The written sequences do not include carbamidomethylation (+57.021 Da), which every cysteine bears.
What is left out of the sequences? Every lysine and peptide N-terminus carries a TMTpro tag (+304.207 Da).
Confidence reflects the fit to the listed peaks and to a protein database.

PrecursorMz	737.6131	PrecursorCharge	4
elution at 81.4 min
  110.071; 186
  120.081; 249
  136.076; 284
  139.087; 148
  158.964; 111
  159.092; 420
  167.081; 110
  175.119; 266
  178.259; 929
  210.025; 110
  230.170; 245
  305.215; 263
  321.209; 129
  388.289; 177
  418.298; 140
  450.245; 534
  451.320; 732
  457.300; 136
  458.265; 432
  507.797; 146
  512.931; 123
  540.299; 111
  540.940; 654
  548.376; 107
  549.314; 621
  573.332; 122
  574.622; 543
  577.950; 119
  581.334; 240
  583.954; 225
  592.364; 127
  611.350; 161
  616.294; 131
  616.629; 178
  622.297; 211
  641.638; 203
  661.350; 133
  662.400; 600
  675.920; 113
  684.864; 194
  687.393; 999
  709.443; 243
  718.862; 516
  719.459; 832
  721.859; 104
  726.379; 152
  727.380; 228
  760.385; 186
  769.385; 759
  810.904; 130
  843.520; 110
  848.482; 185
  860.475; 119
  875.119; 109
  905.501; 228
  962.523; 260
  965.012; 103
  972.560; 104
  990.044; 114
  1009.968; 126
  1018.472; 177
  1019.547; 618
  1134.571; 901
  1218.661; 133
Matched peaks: y1 +R at 175.119 | y3 +FQ at 450.245 | y4 +V at 549.314 | y5 +L at 662.400 | y6 +W at 848.482 | y7 +G at 905.501 | y8 +G at 962.523 | y9 +G at 1019.547 | y10 +D at 1134.571 | b5^2 at 458.265 | b6^2 +V at 507.797 | b7^2 +F at 581.334 | b8^2 +C at 661.350 | b9^2 +D at 718.862 | b2-17 at 573.332 | immonium F at 120.081 | immonium W at 159.092 | tag ion at 305.215
Suggested sequence: ERPLDVFCDM(+15.99)ETDGGGWLVFQR
P(correct): 0.90
Close rivals: -
Modifications: oxidation on M10 | Elemental formula: C123[13C]7H196N32[15N]2O40S2 | Calculated mass: 2946.3965 Da | Intensity explained: 37% | Bond coverage: 14 of 21 | Neutral mass: 2946.423 Da | Residues whose order the peaks leave open: E1-D5, M10-T12, F20-Q21

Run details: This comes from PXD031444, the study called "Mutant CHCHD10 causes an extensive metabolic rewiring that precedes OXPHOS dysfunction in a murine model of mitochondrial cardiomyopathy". The sample analysed here came from Mus musculus. Experimental condition: material: heart. Proteolytic enzyme: trypsin. MS2 spectra: HCD, acquired on Orbitrap Fusion Lumos.